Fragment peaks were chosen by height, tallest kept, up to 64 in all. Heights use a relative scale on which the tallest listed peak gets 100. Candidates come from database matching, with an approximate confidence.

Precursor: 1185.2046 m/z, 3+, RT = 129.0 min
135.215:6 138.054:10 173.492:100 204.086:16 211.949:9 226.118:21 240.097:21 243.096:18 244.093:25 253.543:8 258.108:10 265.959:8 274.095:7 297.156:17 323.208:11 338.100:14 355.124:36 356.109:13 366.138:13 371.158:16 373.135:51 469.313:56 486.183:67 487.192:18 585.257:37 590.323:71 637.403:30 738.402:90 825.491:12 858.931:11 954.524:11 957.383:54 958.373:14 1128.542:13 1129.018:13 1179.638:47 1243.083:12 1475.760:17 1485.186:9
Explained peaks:
226.118,int. PQ
240.097,int. EQ-H2O
243.096,b2
244.093,int. QD
258.108,int. EQ
297.156,int. PQA
323.208,int. PPK
355.124,int. EQD-H2O
371.158,b3
373.135,int. EQD
469.313,y4
486.183,b4
585.257,b5
590.323,y11^2
637.403,y6
738.402,y14^2
825.491,y8
858.931,y16-NH3^2
954.524,y9
957.383,b8
1179.638,y11
1485.186,y26^2
Peptide call: [+42.0106]-AEQDVENELLDYDEDEEPQAPQESTPAPPKK
Chance of being right: 0.90
Chemical formula: C151H229N37O62
Bonds covered: 11 of 30
Source protein: ATP-dependent RNA helicase DDX39A (Ddx39a, Q8VDW0)
Order not fixed by the main ion series: A1-E2, E6-E8, L9-E17, P18-A20, P21-Q22, S24-T25, P26-A27, P28-K31

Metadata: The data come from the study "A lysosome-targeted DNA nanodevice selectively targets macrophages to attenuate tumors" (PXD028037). Origin (species): Mus musculus. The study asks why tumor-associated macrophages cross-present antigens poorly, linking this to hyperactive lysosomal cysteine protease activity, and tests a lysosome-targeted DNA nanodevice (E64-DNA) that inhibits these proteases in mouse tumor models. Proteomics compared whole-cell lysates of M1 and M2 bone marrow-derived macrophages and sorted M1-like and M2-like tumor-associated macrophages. The protease here was trypsin. The measurements used Orbitrap Fusion Lumos as the mass spectrometer and HCD for fragmentation.